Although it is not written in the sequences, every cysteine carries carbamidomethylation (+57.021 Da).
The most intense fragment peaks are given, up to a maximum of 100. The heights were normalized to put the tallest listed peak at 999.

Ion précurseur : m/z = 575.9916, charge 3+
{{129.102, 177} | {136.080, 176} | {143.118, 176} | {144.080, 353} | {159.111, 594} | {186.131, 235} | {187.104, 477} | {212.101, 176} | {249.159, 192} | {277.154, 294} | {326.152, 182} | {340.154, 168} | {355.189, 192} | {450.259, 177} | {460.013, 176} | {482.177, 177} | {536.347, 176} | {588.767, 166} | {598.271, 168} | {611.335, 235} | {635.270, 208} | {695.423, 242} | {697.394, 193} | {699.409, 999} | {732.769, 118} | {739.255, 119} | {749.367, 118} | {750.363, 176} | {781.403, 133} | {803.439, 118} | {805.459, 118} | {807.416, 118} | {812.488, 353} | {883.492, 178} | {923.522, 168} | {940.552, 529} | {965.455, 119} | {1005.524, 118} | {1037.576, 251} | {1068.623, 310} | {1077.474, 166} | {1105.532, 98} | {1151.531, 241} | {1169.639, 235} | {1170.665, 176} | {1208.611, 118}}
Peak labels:
536.347  y4
699.409  y5 +Y
812.488  y6 +I
940.552  y8 +GA
1068.623  y10 +GA
1169.639  y11 +T
187.104  b2 +SV
129.102  y1-H2O
923.522  y8-NH3
697.394  b8-H2O
159.111  a2
Hits:
  SVVSLATGAGAIYLLYK: fairly confident, 90%
Calculated mass: 1724.9713 Da
Matched intensity: 41%
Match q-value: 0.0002
Order not shown by the fragments: S1-V2, V3-A6, G8-A9, G10-A11, L14-K17

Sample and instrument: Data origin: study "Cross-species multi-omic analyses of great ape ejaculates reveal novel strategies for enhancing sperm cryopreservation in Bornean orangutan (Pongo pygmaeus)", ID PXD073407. The study's record names Pan troglodytes and Pongo pygmaeus. Conditions of this sample: material: sperm cells. Proteolytic enzyme: trypsin. Instrument of acquisition: Orbitrap Fusion.